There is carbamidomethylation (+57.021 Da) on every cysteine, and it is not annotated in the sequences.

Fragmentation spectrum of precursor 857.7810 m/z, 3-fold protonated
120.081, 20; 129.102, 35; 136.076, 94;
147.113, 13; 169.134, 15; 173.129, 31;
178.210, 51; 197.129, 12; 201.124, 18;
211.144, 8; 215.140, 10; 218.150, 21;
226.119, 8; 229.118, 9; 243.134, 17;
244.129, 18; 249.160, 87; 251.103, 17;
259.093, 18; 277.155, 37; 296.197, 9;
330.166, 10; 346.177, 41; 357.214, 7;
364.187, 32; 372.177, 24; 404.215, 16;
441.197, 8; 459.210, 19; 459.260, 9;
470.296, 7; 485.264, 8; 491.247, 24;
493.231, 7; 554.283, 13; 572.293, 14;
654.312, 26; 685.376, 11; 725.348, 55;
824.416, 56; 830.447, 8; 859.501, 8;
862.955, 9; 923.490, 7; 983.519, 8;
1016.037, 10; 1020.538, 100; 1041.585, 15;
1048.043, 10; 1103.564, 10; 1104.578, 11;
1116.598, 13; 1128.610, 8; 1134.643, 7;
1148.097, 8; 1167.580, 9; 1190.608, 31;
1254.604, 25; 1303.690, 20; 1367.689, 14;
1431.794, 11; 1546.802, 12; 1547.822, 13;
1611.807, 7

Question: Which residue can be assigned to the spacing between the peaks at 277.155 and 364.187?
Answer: The two peaks differ by 87.032; this matches serine (S), residue mass 87.032.

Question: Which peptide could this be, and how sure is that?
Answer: IYSIEELIDKISM[Oxidation]PVVAYSGEAK (0.99)

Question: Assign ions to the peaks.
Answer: 147.113 (y1); 218.150 (y2); 404.215 (y4); 491.247 (y5); 654.312 (y6); 725.348 (y7); 824.416 (y8); 923.490 (y9); 1020.538 (y10); 1167.580 (y11); 1254.604 (y12); 1367.689 (y13); 983.519 (y18^2+); 1048.043 (y19^2+); 1104.578 (y20^2+); 1148.097 (y21^2+); 277.155 (b2); 364.187 (b3); 129.102 (y1-H2O); 201.124 (y2-NH3); 330.166 (y3-NH3); 1103.564 (y11-CH4SO); 1190.608 (y12-CH4SO); 1303.690 (y13-CH4SO); 1431.794 (y14-CH4SO); 1546.802 (y15-CH4SO); 1016.037 (y19-CH4SO^2+); 346.177 (b3-H2O); 459.260 (b4-H2O); 249.160 (a2); 169.134 (internal PV-CO); 197.129 (internal PV); 215.140 (internal IE-CO); 229.118 (internal ID); 243.134 (internal IE); 244.129 (internal DK); 251.103 (internal YS); 259.093 (internal EE); 296.197 (internal PVV); 357.214 (internal IDK); 372.177 (internal IEE); 459.210 (internal SIEE); 470.296 (internal LIDK); 485.264 (internal IEEL); 493.231 (internal YSIE); 136.076 (immonium Y); 1547.822 (y15-CH4SO iso1)

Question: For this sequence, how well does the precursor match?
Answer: The deviation from the calculated m/z of 857.7803 is +0.9 ppm.

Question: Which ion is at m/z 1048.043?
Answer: The ion at m/z 1048.043 is y19^2+, corresponding to the last 19 residues (EELIDKISMPVVAYSGEAK), charge 2+.

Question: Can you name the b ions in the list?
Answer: b2 and b3.